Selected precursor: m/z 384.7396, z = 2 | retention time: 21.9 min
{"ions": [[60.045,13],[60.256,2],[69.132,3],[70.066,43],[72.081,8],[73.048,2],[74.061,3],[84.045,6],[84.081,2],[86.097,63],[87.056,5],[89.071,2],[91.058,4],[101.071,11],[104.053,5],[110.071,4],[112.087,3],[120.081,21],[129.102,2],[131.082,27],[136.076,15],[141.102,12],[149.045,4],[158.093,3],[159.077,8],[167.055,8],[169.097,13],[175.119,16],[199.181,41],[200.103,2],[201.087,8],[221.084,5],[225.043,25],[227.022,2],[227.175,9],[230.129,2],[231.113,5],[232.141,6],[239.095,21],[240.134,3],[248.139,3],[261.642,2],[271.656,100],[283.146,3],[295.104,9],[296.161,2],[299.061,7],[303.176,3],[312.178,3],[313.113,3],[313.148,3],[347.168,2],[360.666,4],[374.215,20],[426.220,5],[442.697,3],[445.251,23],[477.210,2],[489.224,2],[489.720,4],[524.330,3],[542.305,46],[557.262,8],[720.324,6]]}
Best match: LLPAAAGR [99%]
Modified residues: none | Elemental formula: C34H61N11O9 | Monoisotopic mass: 767.4654 Da | Precursor error: -0.9 ppm | Bonds covered: 6 of 7 | Protein: Phosphoglycerate kinase (pgk, A1B3B8) | Order taken from the database: none
Assigned peaks:
70.066	P immonium
86.097	L/I immonium
112.087	R-NH3 immonium
141.102	internal PA-CO
158.093	y1-NH3
169.097	internal PA
175.119	y1
199.181	a2
200.103	internal AAG
227.175	b2
232.141	y2
240.134	internal PAA
271.656	y6^2
303.176	y3
374.215	y4
445.251	y5
542.305	y6

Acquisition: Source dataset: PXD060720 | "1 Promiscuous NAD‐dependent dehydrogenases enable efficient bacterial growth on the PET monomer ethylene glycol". This one is from Paracoccus denitrificans SD1. Cell pellets lysed in detergent with heat and sonication, reduced (TCEP), alkylated (iodoacetamide), SP3 cleanup and tryptic digest, C18 desalting; nanoLC C18 reversed-phase, Orbitrap, data-independent acquisition. The sample: material: cells. Digestion of the proteins employed trypsin. Note that the data were acquired on Orbitrap Exploris 480 with HCD fragmentation.